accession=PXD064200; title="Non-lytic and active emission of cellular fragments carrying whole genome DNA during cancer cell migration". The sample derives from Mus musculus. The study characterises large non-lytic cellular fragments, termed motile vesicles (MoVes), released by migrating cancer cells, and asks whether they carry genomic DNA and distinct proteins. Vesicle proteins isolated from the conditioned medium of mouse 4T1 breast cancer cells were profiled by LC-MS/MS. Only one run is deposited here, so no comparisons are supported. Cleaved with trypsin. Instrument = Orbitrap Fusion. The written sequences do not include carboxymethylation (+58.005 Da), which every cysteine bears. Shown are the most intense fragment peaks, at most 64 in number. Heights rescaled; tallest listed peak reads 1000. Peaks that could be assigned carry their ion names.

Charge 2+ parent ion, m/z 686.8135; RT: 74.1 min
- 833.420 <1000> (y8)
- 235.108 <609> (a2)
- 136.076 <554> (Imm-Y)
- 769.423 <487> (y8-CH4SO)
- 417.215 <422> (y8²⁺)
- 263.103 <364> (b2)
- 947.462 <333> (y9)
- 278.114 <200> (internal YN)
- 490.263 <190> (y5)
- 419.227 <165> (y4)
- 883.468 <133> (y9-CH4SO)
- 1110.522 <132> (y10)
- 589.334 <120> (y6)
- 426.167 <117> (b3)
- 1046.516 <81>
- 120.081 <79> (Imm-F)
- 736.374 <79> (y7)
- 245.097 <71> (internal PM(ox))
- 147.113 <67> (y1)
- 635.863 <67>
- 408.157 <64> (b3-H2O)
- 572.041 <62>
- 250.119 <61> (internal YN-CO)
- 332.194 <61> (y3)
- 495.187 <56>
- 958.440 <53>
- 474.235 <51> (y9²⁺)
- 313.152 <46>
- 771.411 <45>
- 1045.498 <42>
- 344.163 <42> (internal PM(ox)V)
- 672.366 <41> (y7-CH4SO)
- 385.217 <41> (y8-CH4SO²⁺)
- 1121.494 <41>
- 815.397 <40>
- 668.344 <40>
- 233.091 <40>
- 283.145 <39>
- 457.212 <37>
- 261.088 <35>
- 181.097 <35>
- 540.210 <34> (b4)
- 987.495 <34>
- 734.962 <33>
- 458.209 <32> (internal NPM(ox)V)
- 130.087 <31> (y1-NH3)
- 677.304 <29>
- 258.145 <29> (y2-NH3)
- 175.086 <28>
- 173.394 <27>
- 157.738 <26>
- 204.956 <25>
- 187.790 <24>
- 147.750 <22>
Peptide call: DFYNPM(ox)VASGQK
Probability: 99%
Mods: oxidation on M6
Elemental formula: C60H89N15O20S
Monoisotopic mass: 1371.6129 Da
Precursor mass error: -0.3 ppm
Share of listed intensity explained: 85%
Bonds covered: 9 of 11
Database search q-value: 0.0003
Protein's organism: Mus musculus